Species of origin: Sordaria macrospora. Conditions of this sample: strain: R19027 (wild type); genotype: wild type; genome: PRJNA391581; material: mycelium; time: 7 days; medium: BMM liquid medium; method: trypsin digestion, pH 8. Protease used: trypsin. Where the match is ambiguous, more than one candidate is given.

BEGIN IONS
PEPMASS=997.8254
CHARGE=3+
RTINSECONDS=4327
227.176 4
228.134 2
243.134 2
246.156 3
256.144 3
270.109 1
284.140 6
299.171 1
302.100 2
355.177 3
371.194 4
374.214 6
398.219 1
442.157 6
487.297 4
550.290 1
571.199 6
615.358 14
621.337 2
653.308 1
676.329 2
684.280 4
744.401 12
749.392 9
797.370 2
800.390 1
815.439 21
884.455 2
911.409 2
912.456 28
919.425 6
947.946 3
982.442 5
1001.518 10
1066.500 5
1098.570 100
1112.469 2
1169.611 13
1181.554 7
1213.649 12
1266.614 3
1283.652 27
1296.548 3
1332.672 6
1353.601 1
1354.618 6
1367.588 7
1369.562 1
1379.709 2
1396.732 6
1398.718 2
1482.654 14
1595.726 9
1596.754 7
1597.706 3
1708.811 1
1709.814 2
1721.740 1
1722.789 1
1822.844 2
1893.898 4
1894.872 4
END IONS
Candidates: {"LEQIHQYPGDGDELINAPWAEGAIGAAR": "almost certain, 99%"}
Modifications: none
Precursor error: +0.7 ppm
Matched intensity: 79%
Cleavages seen: 19 of 27
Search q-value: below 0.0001
Source protein: Sulfite oxidase (SMACR_01132, A0A8S8ZS52)
Protein positions: 189-216
Taxon: Sordaria macrospora
Measured neutral mass: 2990.454 Da
Order not shown by the fragments: L1-E2, I4-H5, P8-D10, G11-D12, G22-A23, G25-A26, A27-R28
Annotation: 1098.57 (y11), 912.46 (b7), 1283.65 (y13), 815.44 (y9), 615.36 (y7), 1482.65 (b13), 1169.61 (y12), 744.40 (y8), 1001.52 (y10), 1595.73 (b14), 749.39 (b6), 1181.55 (b10), 1396.73 (y14), 571.20 (internal PGDGDE), 284.14 (internal PW), 442.16 (internal PGDGD), 374.21 (y4), 1893.90 (b17), 371.19 (b3), 487.30 (y5), 227.18 (internal LI), 256.14 (internal PW-CO), 246.16 (y2), 1266.61 (y13-NH3), 355.18 (internal APW), 243.13 (b2), 621.34 (b5), 228.13 (internal IN), 1822.84 (b16), 1379.71 (y14-NH3), 1709.81 (b15 isotope), 302.10 (internal GDE), 1708.81 (b15), 270.11 (internal PGD), 1353.60 (b12), 299.17 (internal INA)